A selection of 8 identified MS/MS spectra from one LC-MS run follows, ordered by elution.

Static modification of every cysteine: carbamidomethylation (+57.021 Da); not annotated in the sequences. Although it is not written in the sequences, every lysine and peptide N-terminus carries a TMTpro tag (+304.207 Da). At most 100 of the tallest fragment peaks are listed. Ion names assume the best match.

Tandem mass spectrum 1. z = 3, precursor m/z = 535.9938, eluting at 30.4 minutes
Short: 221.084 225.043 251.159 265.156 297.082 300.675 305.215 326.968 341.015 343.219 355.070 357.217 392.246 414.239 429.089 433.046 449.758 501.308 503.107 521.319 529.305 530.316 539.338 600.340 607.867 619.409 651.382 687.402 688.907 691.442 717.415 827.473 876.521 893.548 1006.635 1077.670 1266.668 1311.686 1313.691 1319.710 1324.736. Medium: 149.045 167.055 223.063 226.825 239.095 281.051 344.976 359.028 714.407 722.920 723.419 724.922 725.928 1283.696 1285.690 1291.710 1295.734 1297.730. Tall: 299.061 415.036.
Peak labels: 893.548 = y5, 1006.635 = y6, 1077.670 = y7, 539.338 = y7^2, 607.867 = y8^2, 392.246 = b1, 529.305 = b2, 265.156 = b2^2, 600.340 = b3, 300.675 = b3^2, 357.217 = b4^2, 827.473 = b5, 414.239 = b5^2, 449.758 = b6^2, 691.442 = y3-17, 876.521 = y5-17, 501.308 = a2, 530.316 = precursor-17^3, 305.215 = tag ion
Interpretation: SHALNATKR
Probability: 0.90
Mass error: -0.7 ppm | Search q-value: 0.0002 | Residues whose order the peaks leave open: T7-R9

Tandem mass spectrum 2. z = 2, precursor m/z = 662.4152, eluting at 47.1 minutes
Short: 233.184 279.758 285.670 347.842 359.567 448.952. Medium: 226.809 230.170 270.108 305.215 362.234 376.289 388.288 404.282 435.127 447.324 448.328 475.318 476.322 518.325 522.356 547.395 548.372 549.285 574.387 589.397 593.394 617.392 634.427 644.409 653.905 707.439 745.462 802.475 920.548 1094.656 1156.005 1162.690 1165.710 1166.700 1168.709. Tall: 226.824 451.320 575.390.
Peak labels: 451.320 = y1, 522.356 = y2, 593.394 = y3, 707.439 = y4, 920.548 = y6, 404.282 = b1, 518.325 = b2, 617.392 = b3, 802.475 = b5, 376.289 = a1, 589.397 = a3, 653.905 = precursor-17^2, 305.215 = tag ion
Interpretation: VNVNAAK
Probability: 0.99
Mass error: -0.7 ppm | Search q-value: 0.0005 | Residues whose order the peaks leave open: none

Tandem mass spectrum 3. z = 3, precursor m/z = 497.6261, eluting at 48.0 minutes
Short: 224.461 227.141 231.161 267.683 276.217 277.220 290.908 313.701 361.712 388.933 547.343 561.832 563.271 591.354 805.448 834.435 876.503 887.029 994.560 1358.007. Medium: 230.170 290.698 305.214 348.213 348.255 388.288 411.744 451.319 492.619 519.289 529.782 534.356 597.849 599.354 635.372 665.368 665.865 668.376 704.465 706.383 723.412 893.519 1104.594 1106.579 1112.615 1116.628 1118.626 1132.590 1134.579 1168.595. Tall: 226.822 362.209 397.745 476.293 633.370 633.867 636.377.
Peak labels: 451.319 = y1, 231.161 = b1^2, 723.412 = b3, 362.209 = b3^2, 411.744 = b4^2, 893.519 = b5, 534.356 = y2-64, 704.465 = y4-64, 591.354 = b2-17, 706.383 = b3-17, 805.448 = b4-17, 476.293 = precursor-64^3, 305.214 = tag ion
Interpretation: RFDVAM(+15.99)K
Probability: 0.95
Mass error: -0.5 ppm | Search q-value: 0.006 | Residues whose order the peaks leave open: F2-D3

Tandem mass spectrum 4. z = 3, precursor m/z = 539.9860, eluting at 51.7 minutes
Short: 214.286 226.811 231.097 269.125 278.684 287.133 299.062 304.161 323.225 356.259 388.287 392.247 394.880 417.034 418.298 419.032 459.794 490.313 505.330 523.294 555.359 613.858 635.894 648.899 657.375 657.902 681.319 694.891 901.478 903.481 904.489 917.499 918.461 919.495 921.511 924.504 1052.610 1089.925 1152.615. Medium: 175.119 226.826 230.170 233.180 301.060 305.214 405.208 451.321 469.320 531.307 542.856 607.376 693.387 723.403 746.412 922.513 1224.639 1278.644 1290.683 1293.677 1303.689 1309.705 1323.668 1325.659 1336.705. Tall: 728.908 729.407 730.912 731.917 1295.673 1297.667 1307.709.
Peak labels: 175.119 = y1, 304.161 = y2, 405.208 = y3, 681.319 = y5, 613.858 = y7^2, 392.247 = b1, 505.330 = b2, 469.320 = b3^2, 542.856 = b4^2, 607.376 = b5^2, 657.902 = b6^2, 287.133 = y2-17, 648.899 = b6-18^2, 305.214 = tag ion
Interpretation: SLKFETER
Probability: 0.90
Mass error: -1.3 ppm | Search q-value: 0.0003 | Residues whose order the peaks leave open: none

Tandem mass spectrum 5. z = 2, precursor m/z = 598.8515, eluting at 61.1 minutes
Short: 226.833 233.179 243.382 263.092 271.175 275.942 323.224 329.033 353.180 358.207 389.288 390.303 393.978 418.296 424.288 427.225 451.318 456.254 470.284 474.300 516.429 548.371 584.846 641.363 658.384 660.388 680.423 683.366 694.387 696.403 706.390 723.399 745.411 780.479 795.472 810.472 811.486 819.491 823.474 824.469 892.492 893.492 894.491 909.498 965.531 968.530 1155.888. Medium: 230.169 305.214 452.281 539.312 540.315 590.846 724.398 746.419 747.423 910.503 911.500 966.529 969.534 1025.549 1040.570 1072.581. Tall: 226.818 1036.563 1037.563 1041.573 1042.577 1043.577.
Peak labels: 474.300 = y4, 658.384 = y6, 745.411 = y7, 452.281 = b1, 539.312 = b2, 723.399 = b4, 909.498 = b6, 271.175 = y2-17, 358.207 = y3-17, 641.363 = y6-17, 424.288 = a1, 305.214 = tag ion
Interpretation: FSPSVSLR
Probability: 0.90
Mass error: -0.1 ppm | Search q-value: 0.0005 | Residues whose order the peaks leave open: P3-S4, V5-S6, L7-R8

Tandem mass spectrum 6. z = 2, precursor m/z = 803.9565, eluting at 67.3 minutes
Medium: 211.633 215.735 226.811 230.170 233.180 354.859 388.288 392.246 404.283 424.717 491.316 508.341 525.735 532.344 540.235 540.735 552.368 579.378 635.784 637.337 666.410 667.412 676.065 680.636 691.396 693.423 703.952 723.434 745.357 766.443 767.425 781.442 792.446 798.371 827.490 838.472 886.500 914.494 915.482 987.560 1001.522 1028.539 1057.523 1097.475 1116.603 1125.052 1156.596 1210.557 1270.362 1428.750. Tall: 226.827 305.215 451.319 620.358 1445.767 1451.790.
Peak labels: 451.319 = y1, 579.378 = y2, 693.423 = y3, 987.560 = y5, 1116.603 = y6, 392.246 = b1, 491.316 = b2, 620.358 = b3, 767.425 = b4, 914.494 = b5, 1028.539 = b6, 1156.596 = b7, 886.500 = a5, 305.215 = tag ion
Interpretation: SVEFFNQK
Probability: 0.99
Mass error: -1.7 ppm | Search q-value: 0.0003 | Residues whose order the peaks leave open: none

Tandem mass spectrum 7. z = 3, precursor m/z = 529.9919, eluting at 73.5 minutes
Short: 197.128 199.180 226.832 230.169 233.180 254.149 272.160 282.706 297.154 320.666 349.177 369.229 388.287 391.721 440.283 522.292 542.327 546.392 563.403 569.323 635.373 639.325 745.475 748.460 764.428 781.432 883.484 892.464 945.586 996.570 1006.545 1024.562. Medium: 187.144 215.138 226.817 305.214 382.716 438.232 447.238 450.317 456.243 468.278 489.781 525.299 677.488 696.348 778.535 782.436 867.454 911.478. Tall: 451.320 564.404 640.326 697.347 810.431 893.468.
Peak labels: 451.320 = y1, 564.404 = y2, 282.706 = y2^2, 677.488 = y3, 778.535 = y4, 468.278 = b1, 525.299 = b2, 640.326 = b3, 697.347 = b4, 810.431 = b5, 911.478 = b6, 1024.562 = b7, 546.392 = y2-18, 893.468 = b6-18, 1006.545 = b7-18, 440.283 = a1, 782.436 = a5, 883.484 = a6, 996.570 = a7, 187.144 = int(IT-28), 197.128 = int(IT-18), 215.138 = int(IT), 254.149 = int(GIT-18), 272.160 = int(GIT), 305.214 = tag ion
Interpretation: YGDGITLIK
Probability: 0.99
Mass error: +0.6 ppm | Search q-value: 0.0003 | Residues whose order the peaks leave open: none

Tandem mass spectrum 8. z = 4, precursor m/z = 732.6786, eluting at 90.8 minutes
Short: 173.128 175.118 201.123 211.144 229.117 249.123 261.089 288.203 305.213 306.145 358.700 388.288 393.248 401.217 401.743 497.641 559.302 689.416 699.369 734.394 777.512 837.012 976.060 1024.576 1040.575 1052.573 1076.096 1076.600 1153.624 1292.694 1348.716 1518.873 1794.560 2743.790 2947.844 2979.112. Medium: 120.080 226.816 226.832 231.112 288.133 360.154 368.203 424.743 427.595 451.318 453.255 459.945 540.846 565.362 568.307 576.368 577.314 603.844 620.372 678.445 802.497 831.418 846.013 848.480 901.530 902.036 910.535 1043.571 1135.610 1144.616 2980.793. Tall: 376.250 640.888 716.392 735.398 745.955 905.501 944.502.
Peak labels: 451.318 = y1, 565.362 = y2, 678.445 = y3, 777.512 = y4, 540.846 = b4^2, 576.368 = b5^2, 640.888 = b6^2, 689.416 = b7^2, 745.955 = b8^2, 802.497 = b9^2, 846.013 = b10^2, 910.535 = b11^2, 976.060 = b12^2, 1040.575 = b13^2, 1076.096 = b14^2, 837.012 = b10-18^2, 901.530 = b11-18^2, 305.213 = tag ion, 902.036 = b11-18^2 iso1, 1076.600 = b14^2 iso1
Interpretation: LTEKAEPLISEMEAVINK
Probability: 0.99
Mass error: -0.6 ppm | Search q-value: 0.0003 | Residues whose order the peaks leave open: L1-K4
Probably mixed in: APFDLGFTVIDPTTELR (3+), giving 175.118 = y1, 288.203 = y2, 620.372 = b3, 716.392 = y6, 735.398 = b4, 831.418 = y7, 848.480 = b5, 905.501 = b6, 944.502 = y8, 1043.571 = y9, 1052.573 = b7, 1144.616 = y10, 1153.624 = b8, 1348.716 = y12

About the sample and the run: Proteolysis was carried out with trypsin. These spectra were measured on Orbitrap Fusion Lumos.